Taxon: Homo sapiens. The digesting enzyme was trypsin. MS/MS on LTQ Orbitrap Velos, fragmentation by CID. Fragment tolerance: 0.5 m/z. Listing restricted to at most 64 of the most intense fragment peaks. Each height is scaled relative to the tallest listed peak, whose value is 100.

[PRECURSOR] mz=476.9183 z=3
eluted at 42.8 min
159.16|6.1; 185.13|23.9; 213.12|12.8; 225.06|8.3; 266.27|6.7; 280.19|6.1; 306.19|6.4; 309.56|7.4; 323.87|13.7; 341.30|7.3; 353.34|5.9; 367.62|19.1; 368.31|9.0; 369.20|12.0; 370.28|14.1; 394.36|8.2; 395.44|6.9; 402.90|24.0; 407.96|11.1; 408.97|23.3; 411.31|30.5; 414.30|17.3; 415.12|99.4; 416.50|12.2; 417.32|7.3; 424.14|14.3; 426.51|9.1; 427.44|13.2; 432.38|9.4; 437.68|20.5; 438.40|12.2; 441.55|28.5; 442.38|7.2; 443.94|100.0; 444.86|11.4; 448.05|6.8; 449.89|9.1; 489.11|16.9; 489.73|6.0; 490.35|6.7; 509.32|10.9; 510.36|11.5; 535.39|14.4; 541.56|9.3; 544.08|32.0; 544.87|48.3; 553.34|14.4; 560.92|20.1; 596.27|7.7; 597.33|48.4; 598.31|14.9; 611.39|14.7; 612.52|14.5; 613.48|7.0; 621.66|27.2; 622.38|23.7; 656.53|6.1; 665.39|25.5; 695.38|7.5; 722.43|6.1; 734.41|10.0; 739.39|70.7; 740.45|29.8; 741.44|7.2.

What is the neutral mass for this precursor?
The neutral mass is 1427.733 Da, from (m/z − 1.00728) × 3.

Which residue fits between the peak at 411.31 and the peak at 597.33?
A difference of 186.02 is observed; it matches tryptophan (W), residue mass 186.08.

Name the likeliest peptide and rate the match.
VSHQAGDHWLIR(+10.01)
Probability correct: 0.99
Alternatives: none

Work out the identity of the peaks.
y1 185.13 | y3 411.31 | y4 597.33 | y5 734.41 | y9(2+) 553.34 | y10(3+) 415.12 | y11(2+) 665.39 | y11(3+) 443.94 | b7 695.38 | y2-H2O 280.19 | b3-H2O 306.19 | y4 isotope 598.31